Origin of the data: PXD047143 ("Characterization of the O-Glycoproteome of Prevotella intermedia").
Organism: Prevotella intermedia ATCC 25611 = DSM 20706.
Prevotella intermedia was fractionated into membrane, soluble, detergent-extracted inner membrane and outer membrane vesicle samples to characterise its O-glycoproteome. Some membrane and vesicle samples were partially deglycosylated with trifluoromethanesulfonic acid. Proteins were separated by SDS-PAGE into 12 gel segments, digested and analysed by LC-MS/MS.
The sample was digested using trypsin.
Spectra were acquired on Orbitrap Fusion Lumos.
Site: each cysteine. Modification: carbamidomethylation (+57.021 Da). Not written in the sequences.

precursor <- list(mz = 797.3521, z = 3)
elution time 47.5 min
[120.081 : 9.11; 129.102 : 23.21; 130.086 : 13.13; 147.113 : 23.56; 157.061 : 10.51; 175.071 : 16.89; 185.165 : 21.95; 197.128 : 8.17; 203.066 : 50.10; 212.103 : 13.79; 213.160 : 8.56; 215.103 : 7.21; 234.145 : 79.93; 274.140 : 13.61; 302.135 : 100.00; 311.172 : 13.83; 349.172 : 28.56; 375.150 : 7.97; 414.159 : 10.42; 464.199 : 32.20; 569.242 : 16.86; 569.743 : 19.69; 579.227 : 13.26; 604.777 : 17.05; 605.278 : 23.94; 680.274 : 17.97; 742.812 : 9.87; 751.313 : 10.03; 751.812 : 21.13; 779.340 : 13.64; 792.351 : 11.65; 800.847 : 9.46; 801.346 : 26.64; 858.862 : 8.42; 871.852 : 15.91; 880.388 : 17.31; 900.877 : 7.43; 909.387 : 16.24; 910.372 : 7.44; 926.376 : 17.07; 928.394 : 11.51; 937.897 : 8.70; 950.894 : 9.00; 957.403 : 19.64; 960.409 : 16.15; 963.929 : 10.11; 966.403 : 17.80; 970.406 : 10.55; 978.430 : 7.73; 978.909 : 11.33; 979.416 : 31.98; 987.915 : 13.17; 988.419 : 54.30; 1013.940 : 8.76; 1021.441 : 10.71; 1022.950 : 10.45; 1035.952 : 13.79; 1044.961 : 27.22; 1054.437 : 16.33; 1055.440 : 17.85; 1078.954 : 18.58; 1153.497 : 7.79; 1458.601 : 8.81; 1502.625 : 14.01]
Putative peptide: unidentified
Measured neutral mass: 2389.034 Da